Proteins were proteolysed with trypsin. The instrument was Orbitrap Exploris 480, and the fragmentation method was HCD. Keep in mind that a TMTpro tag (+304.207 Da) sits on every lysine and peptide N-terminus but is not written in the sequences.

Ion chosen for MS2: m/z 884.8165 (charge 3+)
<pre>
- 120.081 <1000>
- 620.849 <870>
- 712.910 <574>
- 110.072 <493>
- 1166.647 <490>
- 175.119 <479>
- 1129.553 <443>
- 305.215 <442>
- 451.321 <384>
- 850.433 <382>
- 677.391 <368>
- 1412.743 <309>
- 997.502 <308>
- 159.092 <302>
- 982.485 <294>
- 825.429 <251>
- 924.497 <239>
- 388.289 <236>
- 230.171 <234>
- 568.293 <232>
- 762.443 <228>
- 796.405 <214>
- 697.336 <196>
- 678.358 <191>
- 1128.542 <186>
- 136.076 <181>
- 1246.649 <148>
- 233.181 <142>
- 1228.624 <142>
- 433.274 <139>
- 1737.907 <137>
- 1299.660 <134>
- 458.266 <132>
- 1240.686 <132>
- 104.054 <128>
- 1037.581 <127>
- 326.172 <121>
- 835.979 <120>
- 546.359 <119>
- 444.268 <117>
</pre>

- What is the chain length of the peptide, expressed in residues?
  Its length is 19 residues.

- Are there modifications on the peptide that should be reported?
  None to report.

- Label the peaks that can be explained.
  104.054 (M immonium), 120.081 (F immonium), 136.076 (Y immonium), 159.092 (W immonium), 175.119 (y1), 305.215 (intact tag), 326.172 (PLD internal), 458.266 (b5++), 568.293 (y4), 620.849 (b8++), 677.391 (b9++), 697.336 (y5), 712.910 (b10++), 762.443 (b11++), 796.405 (y6), 835.979 (b12++), 982.485 (y7), 1129.553 (y8), 1228.624 (y9), 1240.686 (b8), 1299.660 (y10), 1412.743 (y11), 1737.907 (y14)

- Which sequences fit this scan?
  #1 DRPIEPLDLAVFWVEYVMR (very high, 99%)
Probable second peptide in the scan: EMLGDFMFVIPALQVAHFQR, charge 3, m/z 885.15; its peaks: 850.433 (b5), 997.502 (b6), 1128.542 (b7), 1166.647 (y10)